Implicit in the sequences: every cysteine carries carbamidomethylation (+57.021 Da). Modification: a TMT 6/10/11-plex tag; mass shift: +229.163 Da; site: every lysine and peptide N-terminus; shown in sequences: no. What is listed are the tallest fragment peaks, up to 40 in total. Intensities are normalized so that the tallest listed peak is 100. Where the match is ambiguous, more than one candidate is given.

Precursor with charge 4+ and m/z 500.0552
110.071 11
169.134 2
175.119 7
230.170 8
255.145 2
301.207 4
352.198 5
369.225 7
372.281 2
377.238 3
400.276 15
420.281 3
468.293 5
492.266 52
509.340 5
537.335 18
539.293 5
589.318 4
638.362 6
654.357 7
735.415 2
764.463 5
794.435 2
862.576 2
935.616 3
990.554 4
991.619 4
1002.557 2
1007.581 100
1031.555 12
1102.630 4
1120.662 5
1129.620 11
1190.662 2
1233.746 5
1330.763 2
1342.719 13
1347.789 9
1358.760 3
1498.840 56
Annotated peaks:
  862.576 y3
  991.619 y4
  1120.662 y5
  1233.746 y6
  1347.789 y7
  301.207 b1
  400.276 b2
  537.335 b3
  764.463 b5
  1330.763 y7-NH3
  372.281 a2
  509.340 a3
  110.071 H immonium
  230.170 tag ion
ID: AVHINLEEKEK
Match confidence: confident, 99%
Could also be: none found
Modifications: only the fixed ones
Formula: C81[13C]12H156N19[15N]3O25
Calculated mass: 1996.1926 Da
Error: -0.4 ppm
Intensity explained: 23%
Bond coverage: 8 of 10
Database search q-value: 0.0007
Protein match: Pleckstrin homology domain-containing family N member 1 (PLEKHN1, Q494U1)
Organism: Homo sapiens

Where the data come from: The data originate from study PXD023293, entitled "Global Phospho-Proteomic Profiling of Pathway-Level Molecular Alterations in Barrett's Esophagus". The material is from Homo sapiens. The sample: material: esophageal biopsy; multiplexed: Barrett's esophagus, paired adjacent normal and non-Barrett's control biopsies. Digestion of the proteins employed trypsin. Note that the instrument was Q Exactive HF-X. Processing: isotope clusters collapsed and converted to charge 1; other peaks left as measured.